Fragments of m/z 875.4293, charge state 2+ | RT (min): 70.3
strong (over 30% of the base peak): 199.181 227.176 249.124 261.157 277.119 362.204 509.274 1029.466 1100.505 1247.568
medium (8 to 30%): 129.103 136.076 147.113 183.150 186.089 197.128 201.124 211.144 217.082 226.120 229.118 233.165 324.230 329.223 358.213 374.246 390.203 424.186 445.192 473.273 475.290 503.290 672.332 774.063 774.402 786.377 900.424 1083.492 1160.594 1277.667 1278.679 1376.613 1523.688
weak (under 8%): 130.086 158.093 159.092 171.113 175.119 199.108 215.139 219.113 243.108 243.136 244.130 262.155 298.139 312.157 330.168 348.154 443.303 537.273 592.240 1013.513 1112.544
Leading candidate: LIFEFAENNYFTNK, 99%
PTMs: none | Chemical formula: C83H116N18O24 | Precursor error: +1.7 ppm | Intensity explained: 67% | Cleavages seen: 12 of 13 | Precursor neutral mass: 1748.844 Da
Assignments:
y1 +K 147.113
y2 +N 261.157
y3 +T 362.204
y4 +F 509.274
y5 +Y 672.332
y6 +N 786.377
y7 +N 900.424
y8 +E 1029.466
y9 +A 1100.505
y10 +F 1247.568
y11 +E 1376.613
y12 +F 1523.688
b2 +LI 227.176
b3 +F 374.246
b4 +E 503.290
y1-H2O 129.103
y1-NH3 130.086
y2-NH3 244.130
a2 199.181
a4 475.290
internal FA 219.113
internal FT 249.124
internal FE 277.119
internal EFA 348.154
internal IFE 390.203
internal FEF 424.186
internal IFEF 537.273
imm Y 136.076

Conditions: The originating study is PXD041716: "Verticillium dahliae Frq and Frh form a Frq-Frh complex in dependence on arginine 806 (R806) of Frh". The sample was prepared from Verticillium dahliae JR2. Mycelia grown 2 days in simulated xylem medium in light; GFP-trap pull-down; chloroform-methanol extraction; trypsin digestion with RapiGest; StageTip cleanup; LC-MS/MS on Q Exactive HF (HCD); MaxQuant/Perseus label-free analysis. Conditions of this sample: strain: JR2; material: mycelium; medium: simulated xylem medium (liquid); time: 2 days. Proteolysis: trypsin. Note that the data were acquired on Q Exactive HF with HCD fragmentation.